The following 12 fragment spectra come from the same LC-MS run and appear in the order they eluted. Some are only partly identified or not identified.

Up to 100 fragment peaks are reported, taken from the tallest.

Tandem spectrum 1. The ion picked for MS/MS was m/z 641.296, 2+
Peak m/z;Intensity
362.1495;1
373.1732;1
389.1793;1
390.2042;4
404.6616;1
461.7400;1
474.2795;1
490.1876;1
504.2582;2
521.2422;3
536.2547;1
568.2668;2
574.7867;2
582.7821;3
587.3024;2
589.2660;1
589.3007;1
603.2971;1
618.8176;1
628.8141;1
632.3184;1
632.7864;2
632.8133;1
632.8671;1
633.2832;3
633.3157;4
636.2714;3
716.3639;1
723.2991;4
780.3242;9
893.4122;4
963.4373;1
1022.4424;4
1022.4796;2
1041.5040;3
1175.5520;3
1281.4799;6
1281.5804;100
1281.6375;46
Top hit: KMELGSMDASGR (prob. 90%)
Assignments:
362.15,y7++
373.17,y4-NH3+
389.18,b3+
390.20,y4+
632.79,precursor-NH3++
636.27,y6+
723.30,y7+
780.32,y8+
893.41,y9+
1022.44,y10+
1281.58,precursor+

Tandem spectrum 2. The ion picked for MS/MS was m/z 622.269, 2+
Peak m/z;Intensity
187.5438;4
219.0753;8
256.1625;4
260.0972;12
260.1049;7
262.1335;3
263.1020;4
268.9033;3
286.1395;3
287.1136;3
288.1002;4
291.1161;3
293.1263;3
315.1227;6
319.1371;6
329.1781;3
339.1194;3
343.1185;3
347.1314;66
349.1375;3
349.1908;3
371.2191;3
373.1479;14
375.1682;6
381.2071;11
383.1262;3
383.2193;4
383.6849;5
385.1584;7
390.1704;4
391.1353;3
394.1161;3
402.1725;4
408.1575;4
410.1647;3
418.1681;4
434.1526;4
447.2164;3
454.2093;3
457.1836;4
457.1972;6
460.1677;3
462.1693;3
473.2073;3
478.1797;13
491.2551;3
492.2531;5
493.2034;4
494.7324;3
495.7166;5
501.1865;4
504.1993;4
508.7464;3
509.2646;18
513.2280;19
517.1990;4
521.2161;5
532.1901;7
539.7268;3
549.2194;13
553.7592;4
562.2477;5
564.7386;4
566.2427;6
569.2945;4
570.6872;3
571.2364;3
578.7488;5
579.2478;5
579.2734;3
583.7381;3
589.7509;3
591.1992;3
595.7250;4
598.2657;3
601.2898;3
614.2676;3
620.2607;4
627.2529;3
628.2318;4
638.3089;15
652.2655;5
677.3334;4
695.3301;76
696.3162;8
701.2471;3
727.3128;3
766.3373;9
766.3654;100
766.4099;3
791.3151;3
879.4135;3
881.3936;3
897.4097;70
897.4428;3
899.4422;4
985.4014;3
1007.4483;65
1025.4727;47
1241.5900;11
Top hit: SMQMAGEQYAK (prob. 99%)
Assignments:
219.08,b2+
260.10,int. MQ
319.14,a3+
347.13,b3+
375.17,y7-NH3++
381.21,y3+
383.68,y7++
460.17,b4-H2O+
478.18,b4+
491.26,y4-H2O+
492.25,y4-NH3+
509.26,y4+
513.23,y9++
521.22,a5+
532.19,b5-NH3+
549.22,b5+
578.75,y10++
579.25,y10++ M+1
638.31,y5+
677.33,y6-H2O+
695.33,y6+
766.37,y7+
879.41,y8-H2O+
897.41,y8+
1007.45,y9-H2O+
1025.47,y9+

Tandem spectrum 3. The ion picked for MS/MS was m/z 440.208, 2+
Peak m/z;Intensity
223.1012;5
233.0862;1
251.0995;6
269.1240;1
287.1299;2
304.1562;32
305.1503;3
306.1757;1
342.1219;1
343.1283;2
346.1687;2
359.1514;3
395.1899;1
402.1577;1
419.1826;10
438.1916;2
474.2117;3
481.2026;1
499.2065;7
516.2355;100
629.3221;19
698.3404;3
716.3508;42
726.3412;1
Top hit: YSIPDER (prob. 99%)
Assignments:
223.10,a2+
233.09,b2-H2O+
251.10,b2+
287.13,y2-NH3+
304.16,y2+
346.17,b3-H2O+
402.16,y3-NH3+
419.18,y3+
499.21,y4-NH3+
516.24,y4+
629.32,y5+
698.34,y6-H2O+
716.35,y6+

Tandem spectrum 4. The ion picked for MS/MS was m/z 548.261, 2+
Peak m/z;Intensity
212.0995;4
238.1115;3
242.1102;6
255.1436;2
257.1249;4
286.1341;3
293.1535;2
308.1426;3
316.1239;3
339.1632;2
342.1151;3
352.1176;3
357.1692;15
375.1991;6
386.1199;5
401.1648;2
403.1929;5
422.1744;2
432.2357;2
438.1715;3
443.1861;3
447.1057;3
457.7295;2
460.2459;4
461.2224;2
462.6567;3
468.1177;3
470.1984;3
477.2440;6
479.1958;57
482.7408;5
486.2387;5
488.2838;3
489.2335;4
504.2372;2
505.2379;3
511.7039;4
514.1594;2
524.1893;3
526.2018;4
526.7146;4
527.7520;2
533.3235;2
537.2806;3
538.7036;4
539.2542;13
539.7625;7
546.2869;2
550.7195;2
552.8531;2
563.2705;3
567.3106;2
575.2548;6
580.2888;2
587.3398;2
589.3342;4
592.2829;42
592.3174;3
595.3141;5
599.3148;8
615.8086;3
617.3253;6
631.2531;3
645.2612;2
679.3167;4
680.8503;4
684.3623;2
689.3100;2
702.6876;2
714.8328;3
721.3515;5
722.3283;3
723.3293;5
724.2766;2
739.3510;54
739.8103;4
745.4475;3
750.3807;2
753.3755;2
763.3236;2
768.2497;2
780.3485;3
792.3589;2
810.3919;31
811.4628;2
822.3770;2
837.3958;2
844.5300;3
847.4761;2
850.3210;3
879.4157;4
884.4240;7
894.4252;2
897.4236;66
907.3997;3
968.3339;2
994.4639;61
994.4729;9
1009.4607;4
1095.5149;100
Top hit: TPSAFLGSC(+57.02)R (prob. 99%)
Assignments:
286.13,b3+
339.16,b4-H2O+
357.17,b4+
403.19,int. PSAF
422.17,y3+
479.20,y4+
486.24,b5-H2O+
489.23,y9-NH3++
504.24,b5+
539.25,precursor-H2O++
539.76,precursor-NH3++
575.25,y5-NH3+
589.33,a6+
592.28,y5+
599.31,b6-H2O+
617.33,b6+
721.35,y6-H2O+
722.33,y6-NH3+
739.35,y6+
810.39,y7+
879.42,y8-H2O+
897.42,y8+
994.47,y9+
1095.51,precursor+

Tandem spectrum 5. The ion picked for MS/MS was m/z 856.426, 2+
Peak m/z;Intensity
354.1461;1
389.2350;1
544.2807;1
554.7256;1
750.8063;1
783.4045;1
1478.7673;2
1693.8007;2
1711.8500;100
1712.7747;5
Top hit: KWTGAAYTVETDIEK (prob. 60%)
Assignments:
389.24,y3+
544.28,b5+
1711.85,precursor+

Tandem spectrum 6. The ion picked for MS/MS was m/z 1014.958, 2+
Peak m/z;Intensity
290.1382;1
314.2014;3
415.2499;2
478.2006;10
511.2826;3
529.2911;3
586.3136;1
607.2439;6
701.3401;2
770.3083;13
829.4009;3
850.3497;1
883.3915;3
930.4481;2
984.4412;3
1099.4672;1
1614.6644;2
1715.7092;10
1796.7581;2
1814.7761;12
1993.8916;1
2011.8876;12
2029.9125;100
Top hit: TIVTNGDQTDTIYEGMDR (prob. 99%)
Assignments:
290.14,y2+
314.20,b3+
415.25,b4+
478.20,y4+
511.28,b5-H2O+
529.29,b5+
586.31,b6+
607.24,y5+
701.34,b7+
770.31,y6+
829.40,b8+
883.39,y7+
930.45,b9+
984.44,y8+
1099.47,y9+
1614.66,y14+
1715.71,y15+
1796.76,y16-H2O+
1814.78,y16+

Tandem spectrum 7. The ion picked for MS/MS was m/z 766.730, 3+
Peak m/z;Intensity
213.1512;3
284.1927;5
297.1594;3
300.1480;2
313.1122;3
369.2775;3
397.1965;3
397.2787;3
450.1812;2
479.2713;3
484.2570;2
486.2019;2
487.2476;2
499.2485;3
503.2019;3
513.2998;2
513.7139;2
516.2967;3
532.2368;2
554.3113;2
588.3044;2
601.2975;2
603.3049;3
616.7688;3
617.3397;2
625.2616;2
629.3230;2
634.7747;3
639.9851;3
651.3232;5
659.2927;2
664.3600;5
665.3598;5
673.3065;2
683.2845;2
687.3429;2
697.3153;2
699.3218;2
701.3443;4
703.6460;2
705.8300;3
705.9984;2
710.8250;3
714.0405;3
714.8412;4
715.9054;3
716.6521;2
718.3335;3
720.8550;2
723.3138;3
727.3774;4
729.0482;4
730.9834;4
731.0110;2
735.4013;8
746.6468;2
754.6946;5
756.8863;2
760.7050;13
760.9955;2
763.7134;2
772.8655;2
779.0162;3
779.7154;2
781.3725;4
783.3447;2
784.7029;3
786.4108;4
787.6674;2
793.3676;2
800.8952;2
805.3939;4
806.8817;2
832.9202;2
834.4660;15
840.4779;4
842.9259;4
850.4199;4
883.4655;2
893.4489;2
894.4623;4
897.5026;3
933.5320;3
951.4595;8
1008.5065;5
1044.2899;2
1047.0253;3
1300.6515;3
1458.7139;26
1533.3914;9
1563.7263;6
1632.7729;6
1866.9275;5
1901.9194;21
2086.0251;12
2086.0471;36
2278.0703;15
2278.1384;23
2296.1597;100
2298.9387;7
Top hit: LVAIDSQLGTPSEGKPFGEGPAK (prob. 90%)
Assignments:
284.19,b3+
397.28,b4+
499.25,int. PSEGK
687.34,y7-H2O+
701.34,y14++
720.86,y15-H2O++
786.41,y16++
840.48,b8+
850.42,y17++
897.50,b9+
951.46,y19++
1300.65,y13+
1458.71,y15+
1901.92,y19+
2086.05,y21+

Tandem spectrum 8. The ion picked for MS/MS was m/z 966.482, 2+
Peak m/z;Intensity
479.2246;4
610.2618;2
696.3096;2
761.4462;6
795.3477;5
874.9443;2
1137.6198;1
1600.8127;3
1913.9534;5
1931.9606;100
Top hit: SPFFMNAGGYVTGSQLKK (prob. 90%)
Assignments:
479.22,b4+
610.26,b5+
761.45,y7+
795.35,b7+
1137.62,y11+
1600.81,y15+
1931.96,precursor+

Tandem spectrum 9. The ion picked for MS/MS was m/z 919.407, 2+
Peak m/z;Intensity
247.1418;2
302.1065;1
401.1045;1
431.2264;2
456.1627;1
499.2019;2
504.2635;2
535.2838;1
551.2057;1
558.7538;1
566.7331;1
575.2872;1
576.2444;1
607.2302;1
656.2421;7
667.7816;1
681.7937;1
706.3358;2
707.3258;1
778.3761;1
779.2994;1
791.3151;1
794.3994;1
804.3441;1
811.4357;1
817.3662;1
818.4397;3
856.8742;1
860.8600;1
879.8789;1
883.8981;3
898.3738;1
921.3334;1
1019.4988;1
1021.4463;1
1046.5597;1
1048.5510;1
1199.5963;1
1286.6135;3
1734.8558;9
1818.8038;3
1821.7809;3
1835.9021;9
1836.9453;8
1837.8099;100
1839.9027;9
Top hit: APNDEEYEIAMADLEK (prob. 90%)
Assignments:
504.26,y4+
575.29,y5+
656.24,b6+
706.34,y6+
883.90,y15++
1019.50,y9+
1837.81,precursor+

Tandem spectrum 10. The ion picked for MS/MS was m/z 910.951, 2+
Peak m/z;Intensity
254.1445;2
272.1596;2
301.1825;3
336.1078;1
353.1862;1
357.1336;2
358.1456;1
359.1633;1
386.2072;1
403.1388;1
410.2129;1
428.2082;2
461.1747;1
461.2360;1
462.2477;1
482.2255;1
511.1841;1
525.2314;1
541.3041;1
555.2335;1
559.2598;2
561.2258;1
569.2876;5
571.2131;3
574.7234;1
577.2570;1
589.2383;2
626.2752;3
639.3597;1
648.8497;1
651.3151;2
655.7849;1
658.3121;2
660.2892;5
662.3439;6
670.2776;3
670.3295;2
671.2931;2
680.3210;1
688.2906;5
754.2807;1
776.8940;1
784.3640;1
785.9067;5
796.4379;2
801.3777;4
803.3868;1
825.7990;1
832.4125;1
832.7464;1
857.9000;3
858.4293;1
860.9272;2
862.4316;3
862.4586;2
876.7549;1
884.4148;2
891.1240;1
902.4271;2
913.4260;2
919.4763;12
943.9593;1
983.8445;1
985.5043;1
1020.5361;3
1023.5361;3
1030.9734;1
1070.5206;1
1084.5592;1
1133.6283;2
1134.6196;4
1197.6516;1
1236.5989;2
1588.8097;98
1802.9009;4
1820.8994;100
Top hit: TMPDGSVLTGTVESTLGR (prob. 90%)
Assignments:
272.16,int. LTG
569.29,int. PDGSVL
571.21,b6-H2O+
589.24,b6+
662.34,y6+
670.28,b7-H2O+
688.29,b7+
785.91,y16-H2O++
801.38,b8+
862.46,y8+
884.41,b9-H2O+
902.43,b9+
919.48,y9+
1020.54,y10+
1133.63,y11+
1588.81,y16+
1820.90,precursor+

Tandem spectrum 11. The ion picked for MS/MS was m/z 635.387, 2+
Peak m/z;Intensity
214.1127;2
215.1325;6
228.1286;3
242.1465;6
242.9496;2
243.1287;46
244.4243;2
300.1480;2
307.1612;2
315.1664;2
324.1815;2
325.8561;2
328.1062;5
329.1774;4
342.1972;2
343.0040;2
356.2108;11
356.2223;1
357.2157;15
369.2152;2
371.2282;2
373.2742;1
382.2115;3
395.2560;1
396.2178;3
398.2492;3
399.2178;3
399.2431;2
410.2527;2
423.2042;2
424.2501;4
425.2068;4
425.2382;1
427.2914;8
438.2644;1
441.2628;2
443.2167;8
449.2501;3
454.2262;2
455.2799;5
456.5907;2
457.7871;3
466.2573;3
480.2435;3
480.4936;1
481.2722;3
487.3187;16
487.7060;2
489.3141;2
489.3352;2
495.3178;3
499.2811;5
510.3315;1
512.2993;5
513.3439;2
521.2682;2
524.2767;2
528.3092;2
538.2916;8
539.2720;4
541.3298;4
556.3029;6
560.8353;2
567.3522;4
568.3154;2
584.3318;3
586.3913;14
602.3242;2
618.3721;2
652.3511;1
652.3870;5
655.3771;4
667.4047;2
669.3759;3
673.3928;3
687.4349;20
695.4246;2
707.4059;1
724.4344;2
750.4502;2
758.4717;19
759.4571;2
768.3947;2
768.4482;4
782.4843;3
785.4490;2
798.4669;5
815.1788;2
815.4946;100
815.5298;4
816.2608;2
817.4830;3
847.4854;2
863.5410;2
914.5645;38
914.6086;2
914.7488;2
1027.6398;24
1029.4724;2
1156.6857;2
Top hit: LELVGATVNILK (prob. 99%)
Assignments:
243.13,b2+
315.17,int. TVN
329.18,int. VGAT
342.20,int. ELV
356.22,b3+
371.23,y7-NH3++
373.27,y3+
399.22,int. ELVG
399.24,y8-H2O++
427.29,a4+
455.28,b4+
457.79,y9++
487.32,y4+
512.30,b5+
586.39,y5+
687.43,y6+
758.47,y7+
798.47,y8-NH3+
815.49,y8+
914.56,y9+
1027.64,y10+
1156.69,y11+

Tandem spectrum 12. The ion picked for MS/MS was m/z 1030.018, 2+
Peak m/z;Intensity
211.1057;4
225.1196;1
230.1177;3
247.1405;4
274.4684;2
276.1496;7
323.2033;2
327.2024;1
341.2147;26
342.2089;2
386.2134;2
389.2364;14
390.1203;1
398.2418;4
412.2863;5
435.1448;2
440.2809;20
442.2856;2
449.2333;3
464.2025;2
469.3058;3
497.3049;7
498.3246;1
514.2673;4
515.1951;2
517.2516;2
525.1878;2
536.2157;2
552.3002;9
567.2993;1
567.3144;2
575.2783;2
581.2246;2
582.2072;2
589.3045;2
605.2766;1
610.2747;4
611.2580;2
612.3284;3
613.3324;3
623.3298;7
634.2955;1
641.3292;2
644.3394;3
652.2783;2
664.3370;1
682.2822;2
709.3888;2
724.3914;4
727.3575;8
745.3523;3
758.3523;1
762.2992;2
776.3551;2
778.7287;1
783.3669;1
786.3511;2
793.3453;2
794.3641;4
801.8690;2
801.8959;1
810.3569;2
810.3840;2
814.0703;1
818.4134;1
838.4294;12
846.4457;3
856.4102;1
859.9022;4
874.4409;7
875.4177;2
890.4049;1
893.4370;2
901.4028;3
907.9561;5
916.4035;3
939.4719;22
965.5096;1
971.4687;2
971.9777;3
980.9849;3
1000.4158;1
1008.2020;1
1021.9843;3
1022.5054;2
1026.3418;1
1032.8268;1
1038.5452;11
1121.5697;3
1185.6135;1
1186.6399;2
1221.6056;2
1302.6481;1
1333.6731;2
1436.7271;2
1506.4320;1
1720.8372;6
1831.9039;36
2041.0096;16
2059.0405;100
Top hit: VQLVGDDFFVTNTAYLEK (prob. 99%)
Assignments:
211.11,b2-NH3+
247.14,int. FV
276.15,y2+
323.20,b3-H2O+
341.21,b3+
389.24,y3+
412.29,a4+
435.14,int. GDDF
440.28,b4+
449.23,int. TAYL
497.30,b5+
552.30,y4+
612.33,b6+
623.33,y5+
724.39,y6+
727.36,b7+
801.87,y14-NH3++
810.38,y14++
838.43,y7+
856.41,b8-H2O+
859.90,y15++
874.44,b8+
907.96,y16-NH3++
939.47,y8+
971.47,y17-H2O++
971.98,y17-NH3++
1038.55,y9+
1185.61,y10+
1221.61,b11+
1436.73,b13+
1831.90,y16+

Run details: The proteins were cleaved with trypsin.